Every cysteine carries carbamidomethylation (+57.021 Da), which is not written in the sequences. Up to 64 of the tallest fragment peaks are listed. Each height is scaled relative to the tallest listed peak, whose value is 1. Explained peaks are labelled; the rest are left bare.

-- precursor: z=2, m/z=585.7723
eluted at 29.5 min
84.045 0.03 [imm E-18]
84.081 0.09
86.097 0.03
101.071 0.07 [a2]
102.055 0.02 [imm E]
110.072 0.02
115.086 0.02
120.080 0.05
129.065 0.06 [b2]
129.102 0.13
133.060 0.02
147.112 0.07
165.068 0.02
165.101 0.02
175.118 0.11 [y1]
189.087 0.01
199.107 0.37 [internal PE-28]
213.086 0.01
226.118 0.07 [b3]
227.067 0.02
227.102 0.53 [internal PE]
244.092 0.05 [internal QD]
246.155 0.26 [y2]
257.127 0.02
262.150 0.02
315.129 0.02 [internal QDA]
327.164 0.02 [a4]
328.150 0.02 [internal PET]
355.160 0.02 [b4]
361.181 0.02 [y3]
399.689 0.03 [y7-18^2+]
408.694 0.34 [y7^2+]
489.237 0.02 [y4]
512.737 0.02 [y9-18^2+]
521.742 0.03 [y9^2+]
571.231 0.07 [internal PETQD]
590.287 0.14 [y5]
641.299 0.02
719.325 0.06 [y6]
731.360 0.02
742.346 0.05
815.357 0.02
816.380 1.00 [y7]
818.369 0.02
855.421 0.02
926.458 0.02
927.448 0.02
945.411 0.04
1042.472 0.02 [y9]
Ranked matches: {"GAPEPETQDAR": 0.99}
Modifications: none
Formula: C47H75N15O20
Bonds covered: 9 of 10
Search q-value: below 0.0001
Observed mass: 1169.530 Da
Residues the ladder does not order: G1-A2

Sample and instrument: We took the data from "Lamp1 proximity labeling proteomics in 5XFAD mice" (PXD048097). Sample origin: Mus musculus. Conditions of this sample: treatment: proximity labeling with Lamp1 bait. Proteins were cut into peptides with trypsin. Run on Q Exactive, fragmented with HCD.